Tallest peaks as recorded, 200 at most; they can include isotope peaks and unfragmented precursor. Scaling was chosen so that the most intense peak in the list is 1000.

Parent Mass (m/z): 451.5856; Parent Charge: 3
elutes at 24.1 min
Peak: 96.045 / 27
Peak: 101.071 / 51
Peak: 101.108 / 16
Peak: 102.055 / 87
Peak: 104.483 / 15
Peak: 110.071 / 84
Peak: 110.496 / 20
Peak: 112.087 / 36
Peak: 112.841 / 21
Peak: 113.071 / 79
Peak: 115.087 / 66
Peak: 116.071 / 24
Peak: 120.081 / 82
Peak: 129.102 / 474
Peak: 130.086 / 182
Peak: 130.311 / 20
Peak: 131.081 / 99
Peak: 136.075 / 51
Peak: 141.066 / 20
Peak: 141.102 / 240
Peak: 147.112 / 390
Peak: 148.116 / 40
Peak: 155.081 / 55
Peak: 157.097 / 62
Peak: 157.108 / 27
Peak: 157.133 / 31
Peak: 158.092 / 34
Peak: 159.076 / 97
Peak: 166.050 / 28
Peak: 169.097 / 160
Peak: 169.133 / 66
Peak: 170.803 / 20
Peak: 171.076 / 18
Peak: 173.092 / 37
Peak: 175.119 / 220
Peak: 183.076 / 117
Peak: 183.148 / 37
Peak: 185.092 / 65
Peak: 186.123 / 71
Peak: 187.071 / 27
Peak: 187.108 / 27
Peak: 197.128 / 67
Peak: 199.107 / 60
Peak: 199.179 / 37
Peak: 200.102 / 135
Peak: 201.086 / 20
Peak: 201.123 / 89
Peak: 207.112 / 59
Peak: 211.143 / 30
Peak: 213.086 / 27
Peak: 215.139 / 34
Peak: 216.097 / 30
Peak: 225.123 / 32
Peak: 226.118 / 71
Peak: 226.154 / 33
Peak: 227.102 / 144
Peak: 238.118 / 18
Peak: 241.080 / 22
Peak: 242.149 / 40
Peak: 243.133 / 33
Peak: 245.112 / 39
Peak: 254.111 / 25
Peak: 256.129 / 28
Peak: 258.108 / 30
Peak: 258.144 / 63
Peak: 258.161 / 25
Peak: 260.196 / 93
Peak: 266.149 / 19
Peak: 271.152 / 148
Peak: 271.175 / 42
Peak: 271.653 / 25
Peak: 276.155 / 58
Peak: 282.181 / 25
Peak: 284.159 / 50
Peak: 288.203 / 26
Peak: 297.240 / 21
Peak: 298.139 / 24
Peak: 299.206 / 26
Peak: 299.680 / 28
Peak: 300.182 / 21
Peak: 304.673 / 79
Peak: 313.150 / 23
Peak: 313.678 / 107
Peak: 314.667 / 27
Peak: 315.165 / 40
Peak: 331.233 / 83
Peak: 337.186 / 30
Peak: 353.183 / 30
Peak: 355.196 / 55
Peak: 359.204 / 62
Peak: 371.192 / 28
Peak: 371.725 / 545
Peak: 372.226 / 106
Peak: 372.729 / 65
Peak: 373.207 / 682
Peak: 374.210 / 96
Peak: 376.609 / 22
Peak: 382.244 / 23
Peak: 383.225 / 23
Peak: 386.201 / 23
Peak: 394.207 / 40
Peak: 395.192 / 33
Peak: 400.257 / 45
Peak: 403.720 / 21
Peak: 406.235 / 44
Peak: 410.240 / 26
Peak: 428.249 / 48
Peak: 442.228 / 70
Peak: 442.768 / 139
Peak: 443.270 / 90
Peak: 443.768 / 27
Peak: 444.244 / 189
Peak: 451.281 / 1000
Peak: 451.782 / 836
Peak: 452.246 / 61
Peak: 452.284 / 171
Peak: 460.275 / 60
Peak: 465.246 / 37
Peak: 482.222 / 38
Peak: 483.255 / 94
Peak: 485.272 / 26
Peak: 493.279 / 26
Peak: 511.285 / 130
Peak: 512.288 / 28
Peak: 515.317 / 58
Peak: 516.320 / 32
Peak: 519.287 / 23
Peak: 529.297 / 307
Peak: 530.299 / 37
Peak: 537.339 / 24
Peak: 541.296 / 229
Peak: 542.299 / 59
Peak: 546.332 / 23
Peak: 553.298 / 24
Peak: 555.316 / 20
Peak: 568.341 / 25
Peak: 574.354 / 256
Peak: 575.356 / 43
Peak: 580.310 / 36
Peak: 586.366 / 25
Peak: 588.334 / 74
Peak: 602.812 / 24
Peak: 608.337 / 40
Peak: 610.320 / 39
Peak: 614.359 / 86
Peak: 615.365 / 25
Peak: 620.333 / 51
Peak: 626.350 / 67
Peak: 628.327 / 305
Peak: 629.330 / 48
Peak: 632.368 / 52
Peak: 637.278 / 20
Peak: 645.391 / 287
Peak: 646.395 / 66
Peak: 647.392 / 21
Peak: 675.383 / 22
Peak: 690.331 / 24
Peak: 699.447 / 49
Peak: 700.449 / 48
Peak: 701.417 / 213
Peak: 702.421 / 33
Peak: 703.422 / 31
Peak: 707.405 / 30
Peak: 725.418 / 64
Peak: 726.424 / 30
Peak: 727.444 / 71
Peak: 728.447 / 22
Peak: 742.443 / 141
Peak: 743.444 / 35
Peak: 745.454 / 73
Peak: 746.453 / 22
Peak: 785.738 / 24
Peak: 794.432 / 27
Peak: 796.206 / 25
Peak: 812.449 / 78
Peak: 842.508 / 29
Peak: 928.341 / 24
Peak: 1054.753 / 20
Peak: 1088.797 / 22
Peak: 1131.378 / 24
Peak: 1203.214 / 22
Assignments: 147.112 [y1], 276.155 [y2], 373.207 [y3], 187.108 [y3++], 444.244 [y4], 541.296 [y5], 271.152 [y5++], 628.327 [y6], 314.667 [y6++], 186.123 [b2], 299.206 [b3], 428.249 [b4], 529.297 [b5], 626.350 [b6], 313.678 [b6++], 725.418 [b7], 812.449 [b8], 129.102 [y1-H2O], 130.086 [y1-NH3], 258.144 [y2-H2O], 355.196 [y3-H2O], 610.320 [y6-H2O], 403.720 [y8-H2O++], 169.097 [b2-NH3], 282.181 [b3-NH3], 141.102 [b3-H2O++], 410.240 [b4-H2O], 511.285 [b5-H2O], 608.337 [b6-H2O], 304.673 [b6-H2O++], 707.405 [b7-H2O], 794.432 [b8-H2O], 400.257 [a4], 238.118 [SPA-H2O internal], 256.129 [SPA internal], 266.149 [PAP internal], 284.159 [PVS internal], 298.139 [APE internal], 353.183 [SPAP internal], 395.192 [PAPE internal], 452.246 [PVSPA internal], 101.108 [imm K], 102.055 [imm E], 148.116 [y1 isotope], 271.653 [y5++ isotope], 374.210 [y3 isotope], 512.288 [b5-H2O isotope], 530.299 [b5 isotope], 542.299 [y5 isotope], 629.330 [y6 isotope], 726.424 [b7 isotope]
Best hit: GKLETPVSPAPEK
Posterior probability: 0.99
Other contenders: none
Elemental formula: C60H101N15O20
Precursor error: +0.2 ppm
Explained intensity: 37%
Protein match: MacroH2A.1 histone (MACROH2A1, A0A671Y683)
Position in protein: 170-182
Precursor neutral mass: 1351.735 Da

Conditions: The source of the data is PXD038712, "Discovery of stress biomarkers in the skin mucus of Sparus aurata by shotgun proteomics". In terms of species, the sample is from Sparus aurata. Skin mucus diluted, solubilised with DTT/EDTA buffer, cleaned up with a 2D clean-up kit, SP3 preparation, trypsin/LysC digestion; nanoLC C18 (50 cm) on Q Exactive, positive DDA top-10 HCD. Digestion: trypsin. Run on Q Exactive.